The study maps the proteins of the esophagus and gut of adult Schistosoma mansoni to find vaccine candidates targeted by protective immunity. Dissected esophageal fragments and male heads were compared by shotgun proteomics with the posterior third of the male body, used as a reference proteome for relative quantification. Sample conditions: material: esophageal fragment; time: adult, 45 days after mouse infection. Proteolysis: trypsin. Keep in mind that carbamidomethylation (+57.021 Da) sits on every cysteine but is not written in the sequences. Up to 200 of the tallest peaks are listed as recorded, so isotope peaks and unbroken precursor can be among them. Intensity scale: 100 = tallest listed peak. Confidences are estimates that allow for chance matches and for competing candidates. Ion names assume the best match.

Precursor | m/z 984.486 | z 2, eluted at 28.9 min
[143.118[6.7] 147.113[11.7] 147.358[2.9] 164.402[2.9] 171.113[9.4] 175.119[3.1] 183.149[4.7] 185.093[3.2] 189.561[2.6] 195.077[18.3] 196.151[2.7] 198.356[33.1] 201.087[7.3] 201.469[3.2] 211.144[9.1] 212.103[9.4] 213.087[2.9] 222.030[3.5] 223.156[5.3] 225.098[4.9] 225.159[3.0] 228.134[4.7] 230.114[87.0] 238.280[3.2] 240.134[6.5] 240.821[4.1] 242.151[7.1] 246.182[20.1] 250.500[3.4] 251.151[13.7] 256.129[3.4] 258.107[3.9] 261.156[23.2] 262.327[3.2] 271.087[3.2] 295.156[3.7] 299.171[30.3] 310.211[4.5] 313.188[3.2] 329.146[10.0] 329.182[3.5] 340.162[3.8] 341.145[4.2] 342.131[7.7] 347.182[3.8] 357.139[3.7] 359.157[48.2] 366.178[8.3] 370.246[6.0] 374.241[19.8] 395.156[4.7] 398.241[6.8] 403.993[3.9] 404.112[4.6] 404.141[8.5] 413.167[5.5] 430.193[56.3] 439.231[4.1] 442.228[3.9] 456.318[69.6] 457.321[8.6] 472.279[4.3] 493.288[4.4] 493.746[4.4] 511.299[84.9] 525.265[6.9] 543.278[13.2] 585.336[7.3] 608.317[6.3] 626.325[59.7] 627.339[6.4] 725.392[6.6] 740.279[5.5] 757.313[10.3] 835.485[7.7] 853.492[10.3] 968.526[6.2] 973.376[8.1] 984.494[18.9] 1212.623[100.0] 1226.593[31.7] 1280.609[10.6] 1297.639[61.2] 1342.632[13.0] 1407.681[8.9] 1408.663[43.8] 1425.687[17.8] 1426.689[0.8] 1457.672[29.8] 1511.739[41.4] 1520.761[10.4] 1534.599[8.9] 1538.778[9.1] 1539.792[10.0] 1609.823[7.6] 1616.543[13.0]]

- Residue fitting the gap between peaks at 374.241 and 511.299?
  The spacing comes out at 137.058. That corresponds to histidine (H), residue mass 137.059.

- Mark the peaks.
  147.113 = y1+ +K, 261.156 = y2+ +N, 374.241 = y3+ +L, 511.299 = y4+ +H, 626.325 = y5+ +N[+0.9840], 725.392 = y6+ +V, 853.492 = y7+ +K, 968.526 = y8+ +D, 1226.593 = y10+ +EE, 1297.639 = y11+ +A, 1425.687 = y12+ +Q, 1538.778 = y13+ +L, 1609.823 = y14+ +A, 230.114 = b2+ +TQ, 359.157 = b3+ +E, 430.193 = b4+ +A, 543.278 = b5+ +L, 1342.632 = b12+, 1457.672 = b13+ +N[+0.9840], 493.288 = y4-H2O+, 1280.609 = y11-NH3+, 1407.681 = y12-H2O+, 1408.663 = y12-NH3+, 1520.761 = y13-H2O+, 212.103 = b2-H2O+, 213.087 = b2-NH3+, 341.145 = b3-H2O+, 342.131 = b3-NH3+, 413.167 = b4-NH3+, 525.265 = b5-H2O+, 201.087 = internal-EA, 223.156 = internal-HL-CO, 228.134 = internal-LN, 242.151 = internal-LQ, 251.151 = internal-HL, 258.107 = internal-QE, 313.188 = internal-ALQ, 329.146 = internal-QEA, 366.178 = internal-N[+0.9840]HL, 442.228 = internal-QEAL, 1426.689 = y12+ iso1, 1539.792 = y13+ iso1

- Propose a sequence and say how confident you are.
  TQEALQAEEDKVN[+0.9840]HLNK
ID confidence: secure
Other candidates: none

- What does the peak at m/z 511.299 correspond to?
  The ion y4+ gives the peak at m/z 511.299; it corresponds to the last 4 residues (HLNK), charge 1+.

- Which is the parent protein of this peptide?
  Paramyosin (A0A3Q0KIP4), residues 992 to 1008 (other genes whose proteins hold it: 3).

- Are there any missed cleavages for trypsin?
  Yes, 1: after K11.